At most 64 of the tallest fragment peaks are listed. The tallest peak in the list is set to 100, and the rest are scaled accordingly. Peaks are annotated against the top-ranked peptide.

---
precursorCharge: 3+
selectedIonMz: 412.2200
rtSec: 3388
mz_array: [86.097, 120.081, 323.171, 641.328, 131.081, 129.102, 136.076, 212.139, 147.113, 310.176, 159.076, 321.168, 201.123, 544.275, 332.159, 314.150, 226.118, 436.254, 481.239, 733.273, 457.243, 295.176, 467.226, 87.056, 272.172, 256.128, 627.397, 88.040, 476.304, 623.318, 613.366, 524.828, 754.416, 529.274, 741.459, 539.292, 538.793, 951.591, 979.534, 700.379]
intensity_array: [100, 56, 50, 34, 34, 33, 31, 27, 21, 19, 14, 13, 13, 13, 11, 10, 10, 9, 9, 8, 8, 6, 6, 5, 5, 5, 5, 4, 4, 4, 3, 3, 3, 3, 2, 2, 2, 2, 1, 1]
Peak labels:
imm(L/I) 86.10
imm(F) 120.08
y1-H2O 129.10
a2 131.08
imm(Y) 136.08
y1 147.11
b2 159.08
int(PQ) 226.12
b3 256.13
y2 310.18
int(PSF-H2O) 314.15
y5++ 321.17
int(PPQ) 323.17
int(PSF) 332.16
int(PPQL) 436.25
y3 457.24
b5 481.24
y9++ 538.79
y9++ isotope 539.29
y4 544.28
y5-H2O 623.32
y5 641.33
y6 754.42
Best hit: SAPPQLPSFYK (near certain, 99%)
PTMs: none | Elemental formula: C59H87N13O16 | Share of listed intensity explained: 83% | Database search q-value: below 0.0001 | Protein's organism: Mus musculus | Order taken from the database: S1-A2, P4-Q5

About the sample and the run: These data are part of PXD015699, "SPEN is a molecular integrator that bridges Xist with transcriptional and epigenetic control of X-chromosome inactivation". The biological source of the sample is Mus musculus. Cleavage enzyme: trypsin. Tandem mass spectra were obtained on Q Exactive HF-X by means of HCD fragmentation.